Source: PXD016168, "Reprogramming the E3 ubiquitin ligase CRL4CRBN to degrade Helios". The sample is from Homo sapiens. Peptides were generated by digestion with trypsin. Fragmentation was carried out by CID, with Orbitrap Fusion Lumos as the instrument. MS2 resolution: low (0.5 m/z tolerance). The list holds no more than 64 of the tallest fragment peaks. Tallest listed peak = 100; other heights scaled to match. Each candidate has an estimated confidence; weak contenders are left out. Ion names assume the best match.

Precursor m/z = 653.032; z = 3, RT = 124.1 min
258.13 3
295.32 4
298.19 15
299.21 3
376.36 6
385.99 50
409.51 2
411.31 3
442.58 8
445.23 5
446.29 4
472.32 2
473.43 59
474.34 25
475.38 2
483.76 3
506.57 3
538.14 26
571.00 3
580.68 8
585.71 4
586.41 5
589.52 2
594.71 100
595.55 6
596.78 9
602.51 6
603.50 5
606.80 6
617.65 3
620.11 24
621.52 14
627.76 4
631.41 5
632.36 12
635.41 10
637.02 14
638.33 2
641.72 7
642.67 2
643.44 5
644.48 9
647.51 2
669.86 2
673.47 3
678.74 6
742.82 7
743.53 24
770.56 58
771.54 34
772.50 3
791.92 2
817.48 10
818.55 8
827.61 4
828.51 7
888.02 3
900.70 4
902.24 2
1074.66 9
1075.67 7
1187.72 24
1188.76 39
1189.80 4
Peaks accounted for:
376.36 → y1
385.99 → y5++
442.58 → y6++
473.43 → y2
474.34 → y2 isotope
506.57 → y7++
538.14 → b7++
571.00 → y8++
594.71 → b8++
602.51 → y3
631.41 → b3
673.47 → y4
770.56 → y5
771.54 → y5 isotope
817.48 → b5
1074.66 → b7
1075.67 → b7 isotope
1187.72 → b8
Peptide matches: {"[TMT6plex]-TNWSVEQLPAEPK[TMT6plex]": "almost certain, 99%"}
Molecular formula: C83[13C]8H143N19[15N]2O26; Intensity explained: 58%; From protein: Receptor-type tyrosine-protein phosphatase C (PTPRC, P08575); Taxon: Homo sapiens; Neutral mass: 1956.074 Da; Specificity: one end was not made by the enzyme; Stretches of unproven order: T1-W3, S4-V5